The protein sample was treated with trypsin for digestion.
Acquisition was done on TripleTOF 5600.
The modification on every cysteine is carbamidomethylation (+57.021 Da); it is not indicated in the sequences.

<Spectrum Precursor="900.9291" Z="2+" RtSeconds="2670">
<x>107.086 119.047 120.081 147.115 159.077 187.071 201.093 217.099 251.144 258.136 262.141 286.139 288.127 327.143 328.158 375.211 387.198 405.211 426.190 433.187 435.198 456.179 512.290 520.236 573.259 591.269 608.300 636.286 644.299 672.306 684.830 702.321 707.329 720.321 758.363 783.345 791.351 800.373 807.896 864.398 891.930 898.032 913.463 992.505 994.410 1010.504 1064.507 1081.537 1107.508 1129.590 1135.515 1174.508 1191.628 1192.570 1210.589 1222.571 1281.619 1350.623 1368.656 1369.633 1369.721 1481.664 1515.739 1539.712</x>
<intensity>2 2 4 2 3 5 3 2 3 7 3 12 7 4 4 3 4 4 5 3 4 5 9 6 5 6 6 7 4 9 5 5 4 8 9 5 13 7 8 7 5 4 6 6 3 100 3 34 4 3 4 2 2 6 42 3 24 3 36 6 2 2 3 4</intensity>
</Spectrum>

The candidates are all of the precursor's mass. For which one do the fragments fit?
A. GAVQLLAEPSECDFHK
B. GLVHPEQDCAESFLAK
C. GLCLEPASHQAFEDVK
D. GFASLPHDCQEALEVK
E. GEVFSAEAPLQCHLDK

E, sequence GEVFSAEAPLQCHLDK. The number of matched b and y ions is 1 for A, 2 for B, 2 for C, 1 for D and 22 for E.

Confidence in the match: firm
Peak labels: immonium F 120.081; y1 147.115; a2 159.077; b2 187.071; y2 262.141; b3 286.139; int. VFSA 405.211; y4 512.290; b5 520.236; b6-H2O 573.259; b6 591.269; int. PLQCH 636.286; y5 672.306; y12 2+ 684.830; b7-H2O 702.321; b7 720.321; y13 2+ 758.363; y6-NH3 783.345; b8 791.351; y6 800.373; y14 2+ 807.896; precursor-H2O 2+ 891.930; y7 913.463; y8-H2O 992.505; y8 1010.504; y9-NH3 1064.507; y9 1081.537; y10-H2O 1192.570; y10 1210.589; y11 1281.619; y12-H2O 1350.623; y12 1368.656; y13 1515.739; b14 1539.712